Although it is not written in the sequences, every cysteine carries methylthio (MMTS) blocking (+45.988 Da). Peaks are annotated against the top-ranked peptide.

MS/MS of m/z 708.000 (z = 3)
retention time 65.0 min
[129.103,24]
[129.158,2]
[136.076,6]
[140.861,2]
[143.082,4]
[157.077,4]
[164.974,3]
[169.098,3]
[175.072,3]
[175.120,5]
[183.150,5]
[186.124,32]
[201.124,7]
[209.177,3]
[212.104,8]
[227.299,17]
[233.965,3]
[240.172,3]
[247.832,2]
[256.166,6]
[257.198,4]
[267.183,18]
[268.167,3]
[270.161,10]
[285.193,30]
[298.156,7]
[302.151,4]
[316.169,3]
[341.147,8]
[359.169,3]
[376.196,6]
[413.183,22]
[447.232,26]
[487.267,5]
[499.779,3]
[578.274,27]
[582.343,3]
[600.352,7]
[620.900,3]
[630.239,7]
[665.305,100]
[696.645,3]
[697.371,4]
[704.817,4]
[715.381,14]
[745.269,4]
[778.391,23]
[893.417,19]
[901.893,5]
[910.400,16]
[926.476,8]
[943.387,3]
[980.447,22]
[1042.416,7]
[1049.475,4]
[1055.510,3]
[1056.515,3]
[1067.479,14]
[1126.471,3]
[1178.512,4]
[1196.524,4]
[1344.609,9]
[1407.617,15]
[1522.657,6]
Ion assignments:
- 175.12: y1 +R
- 376.20: y3 +NS
- 447.23: y4 +A
- 578.27: y5 +M
- 665.31: y6 +S
- 778.39: y7 +I
- 893.42: y8 +D
- 980.45: y9 +S
- 1067.48: y10 +S
- 1196.52: y11 +E
- 1407.62: y13 +PN
- 1522.66: y14 +D
- 186.12: b2 +GK
- 285.19: b3 +V
- 487.27: b4 +W[+15.9949]
- 600.35: b5 +L
- 715.38: b6 +D
- 926.48: b8 +PN
- 1055.51: b9 +E
- 1344.61: b12 +SSD
- 359.17: y3-NH3
- 1049.48: y10-H2O
- 1178.51: y11-H2O
- 910.40: y16-H2O 2+
- 169.10: b2-NH3
- 267.18: b3-H2O
- 268.17: b3-NH3
- 582.34: b5-H2O
- 697.37: b6-H2O
- 257.20: a3
- 175.07: internal SS
- 201.12: internal IS
- 212.10: internal PN
- 302.15: internal VW[+15.9949]
- 316.17: internal W[+15.9949]L
- 341.15: internal PNE
- 630.24: internal PNESSD
- 1056.52: b9 isotope
Call: GKVW[+15.9949]LDPNESSDISMANSR
Certainty: 0.90
Modifications: oxidation on W4 | Chemical formula: C88H140N26O33S | Calculated monoisotopic mass: 2120.9797 Da | Bond coverage: 15 of 18 | Observed mass: 2120.978 Da

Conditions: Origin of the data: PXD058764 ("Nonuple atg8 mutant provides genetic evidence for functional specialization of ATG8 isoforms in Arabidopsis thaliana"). Origin (species): Arabidopsis thaliana. Sample details: strain: Col-0; material: seedlings, 7-day-old; extract: streptavidin pull-down of biotinylated proteins, on-bead trypsin digest. Protease: trypsin. Instrument: Orbitrap Exploris 480 (fragmentation by HCD).